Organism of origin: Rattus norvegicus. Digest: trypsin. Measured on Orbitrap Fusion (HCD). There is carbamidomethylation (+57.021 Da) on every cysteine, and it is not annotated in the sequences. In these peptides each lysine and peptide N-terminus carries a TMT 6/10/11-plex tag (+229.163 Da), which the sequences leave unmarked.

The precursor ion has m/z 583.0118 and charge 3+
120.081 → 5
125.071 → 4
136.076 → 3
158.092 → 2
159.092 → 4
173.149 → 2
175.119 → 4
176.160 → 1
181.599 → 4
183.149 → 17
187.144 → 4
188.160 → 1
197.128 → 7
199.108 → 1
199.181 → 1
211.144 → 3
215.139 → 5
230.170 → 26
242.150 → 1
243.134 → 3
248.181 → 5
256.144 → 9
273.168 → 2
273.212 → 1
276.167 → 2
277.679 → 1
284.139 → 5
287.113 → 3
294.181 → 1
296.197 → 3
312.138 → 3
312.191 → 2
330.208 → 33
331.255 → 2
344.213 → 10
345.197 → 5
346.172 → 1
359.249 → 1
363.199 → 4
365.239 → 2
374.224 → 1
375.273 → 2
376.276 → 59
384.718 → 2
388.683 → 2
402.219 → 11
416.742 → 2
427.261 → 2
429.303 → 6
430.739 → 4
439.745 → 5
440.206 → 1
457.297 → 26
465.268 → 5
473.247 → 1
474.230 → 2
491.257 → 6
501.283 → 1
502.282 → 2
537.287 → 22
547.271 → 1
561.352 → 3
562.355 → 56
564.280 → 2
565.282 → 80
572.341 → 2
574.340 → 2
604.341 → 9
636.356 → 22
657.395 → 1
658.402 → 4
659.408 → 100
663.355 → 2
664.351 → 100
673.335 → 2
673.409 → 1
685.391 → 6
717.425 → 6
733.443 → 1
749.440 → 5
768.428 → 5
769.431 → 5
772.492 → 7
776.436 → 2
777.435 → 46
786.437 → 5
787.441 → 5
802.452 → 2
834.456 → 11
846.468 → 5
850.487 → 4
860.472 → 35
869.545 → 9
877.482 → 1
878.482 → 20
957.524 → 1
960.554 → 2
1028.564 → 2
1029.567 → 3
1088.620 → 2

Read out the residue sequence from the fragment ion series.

In neutral form, the 3+ precursor at m/z 583.0118 has a mass of 1746.014 Da.

y series, C-terminal residue first, counted from water plus a proton (19.018):
y1 376.276: +357.258 = K(+229.16)
y2 562.355: +186.079 = W
y3 659.408: +97.053 = P
y4 772.492: +113.084 = L/I
y5 869.545: +97.053 = P
From: last y ion; to: whole peptide (MH+); difference: 877.48 = a gap, not read here

Stepping through the b ions from the N-terminus, beginning from a proton (1.007):
b1 345.197: +344.190 = D with the terminal +229.16
b2 402.219: +57.022 = G
b3 565.282: +163.063 = Y
b4 664.351: +99.069 = V
b5 777.435: +113.084 = L/I
b6 878.482: +101.047 = T
b8 1088.620: +210.138 = a gap that may be L/I + P (this step gives no order)
Interval from the last b ion to the full peptide (MH+ less H2O): 640.39 = a gap, not read here

The matched peptide reads DGYVLTPLPWK and has a calculated mass of 1746.012 Da. Telling L from I takes more than these masses.

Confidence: 99%
What each peak is: 136.076 (immonium Y), 159.092 (immonium W), 183.149 (internal-PL-CO), 187.144 (internal-LT-CO), 197.128 (internal-LT-H2O), 199.108 (internal-TP), 211.144 (internal-PL), 215.139 (internal-LT), 230.170 (tag ion), 256.144 (internal-PW-CO), 273.168 (y2-NH3++), 284.139 (internal-PW), 294.181 (internal-LTP-H2O), 312.191 (internal-LTP), 330.208 (y3++), 345.197 (b1+), 359.249 (y1-NH3+), 374.224 (a2+), 376.276 (y1+), 402.219 (b2+), 537.287 (a3+), 547.271 (b3-H2O+), 562.355 (y2+), 565.282 (b3+), 636.356 (a4+), 659.408 (y3+), 664.351 (b4+), 673.409 (y9++), 749.440 (a5+), 772.492 (y4+), 777.435 (b5+), 850.487 (a6+), 860.472 (b6-H2O+), 869.545 (y5+), 878.482 (b6+), 957.524 (b7-H2O+), 1088.620 (b8+)